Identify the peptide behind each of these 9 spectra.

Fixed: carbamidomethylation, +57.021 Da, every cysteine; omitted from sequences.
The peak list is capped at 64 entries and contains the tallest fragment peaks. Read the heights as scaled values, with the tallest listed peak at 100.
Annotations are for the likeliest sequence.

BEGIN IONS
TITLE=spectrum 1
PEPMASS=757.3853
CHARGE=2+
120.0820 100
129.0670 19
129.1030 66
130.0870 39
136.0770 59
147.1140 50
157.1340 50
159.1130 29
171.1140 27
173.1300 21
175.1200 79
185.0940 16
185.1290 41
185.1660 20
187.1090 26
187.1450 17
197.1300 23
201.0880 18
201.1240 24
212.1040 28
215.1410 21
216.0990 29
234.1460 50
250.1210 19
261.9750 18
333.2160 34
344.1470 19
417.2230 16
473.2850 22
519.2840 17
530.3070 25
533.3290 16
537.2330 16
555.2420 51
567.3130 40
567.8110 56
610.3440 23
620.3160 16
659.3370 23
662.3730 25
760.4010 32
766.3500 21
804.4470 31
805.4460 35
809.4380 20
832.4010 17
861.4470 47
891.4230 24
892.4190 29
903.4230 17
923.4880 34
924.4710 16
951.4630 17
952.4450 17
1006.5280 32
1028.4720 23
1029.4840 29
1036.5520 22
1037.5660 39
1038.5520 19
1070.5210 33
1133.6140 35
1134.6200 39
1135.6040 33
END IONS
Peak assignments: 120.0820: F immonium, 129.1030: y1-H2O, 234.1460: y2, 147.1140: y1, 130.0870: y1-NH3, 923.4880: y8, 333.2160: y3, 1070.5210: y9, 1006.5280: y9-CH4SO, 171.1140: b2, 662.3730: y6, 809.4380: y7, 533.3290: y5
Interpretation: LGSSVM[Oxidation]NFETVVSK [99%]

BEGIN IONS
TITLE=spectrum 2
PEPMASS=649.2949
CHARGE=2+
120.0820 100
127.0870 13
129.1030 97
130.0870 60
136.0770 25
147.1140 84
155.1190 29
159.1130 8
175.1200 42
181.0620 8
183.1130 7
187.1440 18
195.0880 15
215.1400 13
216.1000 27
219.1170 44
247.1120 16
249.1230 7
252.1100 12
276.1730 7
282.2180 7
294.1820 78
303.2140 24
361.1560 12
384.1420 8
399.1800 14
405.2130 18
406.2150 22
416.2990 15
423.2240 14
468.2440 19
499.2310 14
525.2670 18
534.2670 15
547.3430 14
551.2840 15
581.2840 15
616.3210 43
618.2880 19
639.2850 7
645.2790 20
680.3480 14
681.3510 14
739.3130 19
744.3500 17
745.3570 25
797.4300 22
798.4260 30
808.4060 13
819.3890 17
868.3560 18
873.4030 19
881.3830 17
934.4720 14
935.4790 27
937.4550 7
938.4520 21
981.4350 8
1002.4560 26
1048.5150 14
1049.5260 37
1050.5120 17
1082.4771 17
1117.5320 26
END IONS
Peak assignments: 129.1030: y1-H2O, 147.1140: y1, 130.0870: y1-NH3, 216.1000: b2, 406.2150: y3, 739.3130: y6, 868.3560: y7, 1082.4771: y9, 361.1560: y6-H2O^2, 981.4350: y8
Interpretation: SQTLESMDCVK [99%]

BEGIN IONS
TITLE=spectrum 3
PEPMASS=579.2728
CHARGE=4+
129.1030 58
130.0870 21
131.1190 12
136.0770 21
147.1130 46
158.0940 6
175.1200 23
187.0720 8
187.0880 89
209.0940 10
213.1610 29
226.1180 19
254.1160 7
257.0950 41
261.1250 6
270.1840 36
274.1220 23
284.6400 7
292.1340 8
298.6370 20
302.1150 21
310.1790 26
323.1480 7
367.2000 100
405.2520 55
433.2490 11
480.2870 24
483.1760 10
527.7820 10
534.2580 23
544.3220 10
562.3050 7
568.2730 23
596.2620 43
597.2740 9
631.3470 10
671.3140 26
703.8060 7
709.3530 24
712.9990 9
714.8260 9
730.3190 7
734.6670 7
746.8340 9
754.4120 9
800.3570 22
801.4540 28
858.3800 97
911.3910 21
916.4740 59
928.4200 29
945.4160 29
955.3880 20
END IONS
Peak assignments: 187.0880: y3-NH3^2, 129.1030: y1-H2O, 147.1130: y1, 596.2620: b5, 928.4200: y8, 671.3140: y6, 709.3530: b6, 274.1220: b2, 534.2580: y5, 568.2730: a5, 800.3570: y7, 911.3910: y8-NH3, 130.0870: y1-NH3, 298.6370: b5^2, 714.8260: y14-CH4SO^2, 746.8340: y14^2, 323.1480: int. ANH
Interpretation: ICANHLISSGM[Oxidation]SVQEHSGNEK [90%]

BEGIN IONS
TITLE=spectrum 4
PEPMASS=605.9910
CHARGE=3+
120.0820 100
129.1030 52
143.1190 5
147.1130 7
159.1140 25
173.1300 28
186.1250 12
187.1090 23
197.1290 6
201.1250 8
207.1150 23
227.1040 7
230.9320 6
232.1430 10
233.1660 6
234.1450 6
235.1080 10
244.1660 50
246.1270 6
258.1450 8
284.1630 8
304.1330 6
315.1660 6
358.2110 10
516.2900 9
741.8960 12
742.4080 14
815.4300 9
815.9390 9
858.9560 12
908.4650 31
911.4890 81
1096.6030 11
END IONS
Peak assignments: 120.0820: F immonium, 911.4890: y8, 129.1030: y1-H2O, 244.1660: y2, 159.1140: a2, 207.1150: int. SF-CO, 187.1090: b2, 741.8960: y14^2, 858.9560: y16^2, 186.1250: int. GK, 1096.6030: y10, 358.2110: y3, 235.1080: int. SF, 815.9390: y15^2 isotope, 815.4300: y15^2, 258.1450: int. SGI, 147.1130: y1, 227.1040: int. PE, 315.1660: int. EGK
Interpretation: VSFSGIEGKPEDVLNPK [99%]

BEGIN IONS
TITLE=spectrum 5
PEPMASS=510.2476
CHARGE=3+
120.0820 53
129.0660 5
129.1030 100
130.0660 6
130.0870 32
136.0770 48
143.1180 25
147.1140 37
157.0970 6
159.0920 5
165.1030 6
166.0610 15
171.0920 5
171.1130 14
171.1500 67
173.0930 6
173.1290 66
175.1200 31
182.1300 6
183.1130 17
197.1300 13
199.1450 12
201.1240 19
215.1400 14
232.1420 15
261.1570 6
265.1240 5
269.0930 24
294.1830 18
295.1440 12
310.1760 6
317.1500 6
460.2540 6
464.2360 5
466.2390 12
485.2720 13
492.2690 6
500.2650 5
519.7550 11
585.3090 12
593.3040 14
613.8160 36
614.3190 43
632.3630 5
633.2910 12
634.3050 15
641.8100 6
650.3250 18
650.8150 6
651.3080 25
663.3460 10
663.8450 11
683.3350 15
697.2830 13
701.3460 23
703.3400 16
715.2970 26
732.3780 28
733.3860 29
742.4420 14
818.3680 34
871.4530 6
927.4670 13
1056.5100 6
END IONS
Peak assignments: 129.1030: y1-H2O, 136.0770: Y immonium, 614.3190: b6, 147.1140: y1, 130.0870: y1-NH3, 715.2970: y5, 701.3460: b7, 683.3350: b7-H2O, 485.2720: b5, 697.2830: y5-H2O, 310.1760: y2
Interpretation: KGVEAESIEEM[Oxidation]YK [99%]

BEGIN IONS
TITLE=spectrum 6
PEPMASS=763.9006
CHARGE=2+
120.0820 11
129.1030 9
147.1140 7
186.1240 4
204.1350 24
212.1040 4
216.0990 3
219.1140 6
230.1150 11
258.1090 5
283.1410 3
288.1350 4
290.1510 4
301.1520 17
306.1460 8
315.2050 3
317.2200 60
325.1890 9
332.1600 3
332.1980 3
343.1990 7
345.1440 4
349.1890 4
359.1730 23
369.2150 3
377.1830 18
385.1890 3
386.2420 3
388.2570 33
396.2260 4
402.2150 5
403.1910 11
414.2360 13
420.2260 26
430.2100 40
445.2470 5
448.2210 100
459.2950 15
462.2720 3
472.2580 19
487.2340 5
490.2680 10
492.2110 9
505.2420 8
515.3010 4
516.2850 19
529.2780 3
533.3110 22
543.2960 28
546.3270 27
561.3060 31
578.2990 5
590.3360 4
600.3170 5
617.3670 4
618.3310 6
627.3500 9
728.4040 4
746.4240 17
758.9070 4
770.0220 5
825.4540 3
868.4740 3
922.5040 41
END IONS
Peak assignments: 922.5040: y9, 120.0820: F immonium, 129.1030: y1-H2O, 492.2110: b4, 627.3500: y6, 147.1140: y1, 728.4040: y7, 825.4540: y8
Interpretation: FSQEIPPTPGQPTK [90%]

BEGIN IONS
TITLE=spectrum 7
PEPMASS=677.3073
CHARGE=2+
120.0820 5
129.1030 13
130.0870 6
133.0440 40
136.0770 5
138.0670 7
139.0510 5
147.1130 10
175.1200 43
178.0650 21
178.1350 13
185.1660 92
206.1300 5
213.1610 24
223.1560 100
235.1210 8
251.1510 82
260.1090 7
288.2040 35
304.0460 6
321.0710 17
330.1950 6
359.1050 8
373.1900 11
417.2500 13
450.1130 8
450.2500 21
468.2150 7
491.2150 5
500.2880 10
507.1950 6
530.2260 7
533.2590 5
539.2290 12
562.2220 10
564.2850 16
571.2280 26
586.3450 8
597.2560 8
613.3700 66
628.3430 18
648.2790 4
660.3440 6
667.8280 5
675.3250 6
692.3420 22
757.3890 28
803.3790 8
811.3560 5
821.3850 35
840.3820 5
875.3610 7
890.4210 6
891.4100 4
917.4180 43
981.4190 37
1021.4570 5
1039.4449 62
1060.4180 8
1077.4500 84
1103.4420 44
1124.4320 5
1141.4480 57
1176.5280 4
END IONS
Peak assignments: 185.1660: a2, 1077.4500: y8-CH4SO, 1141.4480: y8, 917.4180: y7-CH4SO, 175.1200: y1, 133.0440: C(cam) immonium, 981.4190: y7, 288.2040: y2, 821.3850: y6, 757.3890: y6-CH4SO, 571.2280: y8^2, 213.1610: b2, 692.3420: y5, 628.3430: y5-CH4SO, 564.2850: y4, 417.2500: y3, 539.2290: y8-CH4SO^2, 373.1900: b3, 562.2220: y8-H2O^2, 500.2880: y4-CH4SO, 450.1130: int. CCE, 803.3790: y6-H2O, 675.3250: y5-NH3, 1124.4320: y8-NH3, 491.2150: y7^2
Interpretation: LVCCEQM[Oxidation]EIR [99%]

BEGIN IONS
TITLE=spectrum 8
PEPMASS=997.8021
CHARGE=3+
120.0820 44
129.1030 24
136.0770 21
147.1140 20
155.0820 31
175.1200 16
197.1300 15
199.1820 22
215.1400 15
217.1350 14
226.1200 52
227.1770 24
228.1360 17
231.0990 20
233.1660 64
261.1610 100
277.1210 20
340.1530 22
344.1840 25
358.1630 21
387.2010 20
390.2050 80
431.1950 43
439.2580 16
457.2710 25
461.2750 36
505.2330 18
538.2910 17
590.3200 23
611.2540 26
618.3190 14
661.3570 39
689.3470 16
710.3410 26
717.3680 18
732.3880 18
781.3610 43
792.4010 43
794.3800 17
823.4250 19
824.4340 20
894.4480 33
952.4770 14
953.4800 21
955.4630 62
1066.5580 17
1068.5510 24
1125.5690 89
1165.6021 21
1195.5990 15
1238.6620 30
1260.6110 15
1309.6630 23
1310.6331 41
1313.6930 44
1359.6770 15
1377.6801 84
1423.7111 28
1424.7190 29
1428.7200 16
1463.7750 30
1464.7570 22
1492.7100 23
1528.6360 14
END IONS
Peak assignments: 261.1610: y2, 1125.5690: y10, 955.4630: y8, 226.1200: int. PGA, 120.0820: F immonium, 792.4010: y7, 431.1950: int. PFAD, 661.3570: y6, 461.2750: y4, 1238.6620: y11, 1463.7750: y14, 1068.5510: y9, 129.1030: y1-H2O, 590.3200: y5, 136.0770: Y immonium, 147.1140: y1, 732.3880: y14^2, 794.3800: b7, 1528.6360: b14
Interpretation: LSPFADYMESGDTNPGALGLYMAESLNK [90%]

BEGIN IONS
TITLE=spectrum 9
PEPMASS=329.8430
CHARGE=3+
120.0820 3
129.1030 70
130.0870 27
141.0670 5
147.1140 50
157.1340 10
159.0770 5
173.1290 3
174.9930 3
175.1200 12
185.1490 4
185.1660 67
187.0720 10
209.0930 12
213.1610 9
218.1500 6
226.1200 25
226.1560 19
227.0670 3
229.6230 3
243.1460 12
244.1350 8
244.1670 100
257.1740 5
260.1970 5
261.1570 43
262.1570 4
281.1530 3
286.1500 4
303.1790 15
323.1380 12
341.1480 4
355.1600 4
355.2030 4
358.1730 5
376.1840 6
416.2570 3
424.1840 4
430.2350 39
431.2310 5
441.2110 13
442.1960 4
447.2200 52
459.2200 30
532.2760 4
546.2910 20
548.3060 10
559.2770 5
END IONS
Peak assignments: 244.1670: y2, 129.1030: y1-H2O, 147.1140: y1, 430.2350: y4, 459.2200: b4, 130.0870: y1-NH3, 226.1200: b2-NH3, 226.1560: y2-H2O, 441.2110: b4-H2O, 243.1460: b2, 187.0720: int. GE, 358.1730: b3, 159.0770: int. GE-CO, 341.1480: b3-NH3, 355.2030: y3-H2O, 442.1960: b4-NH3
Interpretation: NKDTVGEPK [99%]

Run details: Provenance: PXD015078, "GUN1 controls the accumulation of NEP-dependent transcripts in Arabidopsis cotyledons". The analysed material came from Arabidopsis thaliana. The digest was prepared with trypsin. Data acquired on Q Exactive.